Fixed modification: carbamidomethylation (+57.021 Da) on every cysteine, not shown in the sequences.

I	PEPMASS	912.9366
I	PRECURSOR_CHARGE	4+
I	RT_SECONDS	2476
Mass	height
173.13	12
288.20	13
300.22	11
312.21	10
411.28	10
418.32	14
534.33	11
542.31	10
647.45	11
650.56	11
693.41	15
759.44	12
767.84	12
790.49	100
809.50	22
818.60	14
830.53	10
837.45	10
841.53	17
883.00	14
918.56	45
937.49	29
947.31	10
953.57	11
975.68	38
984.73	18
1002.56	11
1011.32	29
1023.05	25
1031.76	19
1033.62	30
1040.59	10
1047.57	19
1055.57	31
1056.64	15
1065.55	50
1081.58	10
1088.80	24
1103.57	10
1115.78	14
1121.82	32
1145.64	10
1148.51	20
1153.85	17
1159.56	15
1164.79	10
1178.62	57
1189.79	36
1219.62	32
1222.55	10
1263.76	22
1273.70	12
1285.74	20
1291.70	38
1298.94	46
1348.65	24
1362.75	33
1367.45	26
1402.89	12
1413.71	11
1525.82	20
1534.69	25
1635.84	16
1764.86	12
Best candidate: TADPVVDFAHAFAEDLGKETWEADDKPGFVTNR
Match confidence: very high
Alternatives: none close
Calculated monoisotopic mass: 3647.7169 Da
Precursor mass error: +0.1 ppm
Share of listed intensity explained: 46%
Cleavages seen: 19 of 32
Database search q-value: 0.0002
Measured neutral mass: 3647.717 Da
Order not shown by the fragments: T1-A2, P4-D7, A11-F12, A13-L16, G28-R33
Identified fragments:
mz,ion
173.13,b(2)
288.20,b(3)
693.41,y(6)
767.84,y(13)(2+) or b(21)(3+)
790.49,y(7)
818.60,y(14)(2+)
841.53,b(16)-H2O(2+)
883.00,y(15)(2+)
918.56,y(8)
947.31,y(16)(2+)
975.68,y(17)(2+)
984.73,y(26)(3+)
1023.05,y(27)(3+) or y(18)-H2O(2+)
1033.62,y(9)
1148.51,y(10)
1189.79,y(21)(2+)
1219.62,y(11)
1298.94,y(23)(2+)
1348.65,y(12)
1367.45,y(24)(2+)
1402.89,y(25)(2+)
1534.69,y(13)
1635.84,y(14)
1764.86,y(15)

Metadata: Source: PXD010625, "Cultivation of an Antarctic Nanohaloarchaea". Recorded for this sample: run type: fraction series; organism: Candidatus Nanohaloarchaeum antarcticus with Halorubrum lacusprofundi (enrichment co-culture); material: cells (whole cell protein extract); extract: SDS-PAGE gel slice, in-gel trypsin digest; fraction: gel slice below 52 kDa. The sample was digested using trypsin. What were the spectra measured on? Orbitrap Fusion Lumos. Fragment tolerance: 0.5 m/z.